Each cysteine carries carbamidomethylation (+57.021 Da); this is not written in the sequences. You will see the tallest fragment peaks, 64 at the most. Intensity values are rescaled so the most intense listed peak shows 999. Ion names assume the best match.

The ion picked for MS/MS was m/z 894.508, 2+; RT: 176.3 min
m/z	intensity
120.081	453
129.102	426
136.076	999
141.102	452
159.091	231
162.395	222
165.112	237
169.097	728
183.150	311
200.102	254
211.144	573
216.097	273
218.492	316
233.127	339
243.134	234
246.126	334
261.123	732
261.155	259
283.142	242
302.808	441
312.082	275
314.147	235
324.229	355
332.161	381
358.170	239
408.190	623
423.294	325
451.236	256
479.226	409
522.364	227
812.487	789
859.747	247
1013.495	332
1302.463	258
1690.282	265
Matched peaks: [(261.155, "y2 +NK"), (812.487, "y7"), (169.097, "b2 +AP"), (332.161, "b3 +Y"), (479.226, "b4 +F"), (129.102, "y1-18"), (314.147, "b3-18"), (141.102, "a2"), (451.236, "a4"), (324.229, "internal PLL"), (408.190, "internal PYF"), (423.294, "internal VPLL"), (120.081, "Imm-F"), (136.076, "Imm-Y"), (159.091, "Imm-W")]
Best match: APYFIWVVPLLVENK (confidence 0.90)
Calculated mass: 1787.0022 Da
Intensity explained: 52%
Backbone bonds with an ion: 5 of 14
From protein: Dephospho-CoA kinase (coaE, B4F0Z4)
Protein positions: 105-119
Species: Proteus mirabilis
Order not shown by the fragments: A1-P2, I5-V8, P9-E13, N14-K15

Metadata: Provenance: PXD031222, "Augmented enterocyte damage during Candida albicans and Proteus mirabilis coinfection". Species listed for the study: Candida albicans and Proteus mirabilis HI4320. Sample details: strain: HI4320; medium: KBM cell culture medium; treatment: none (unconditioned medium); time: 5 h. Enzymatic digestion was performed using trypsin. Instrument used: Q Exactive HF.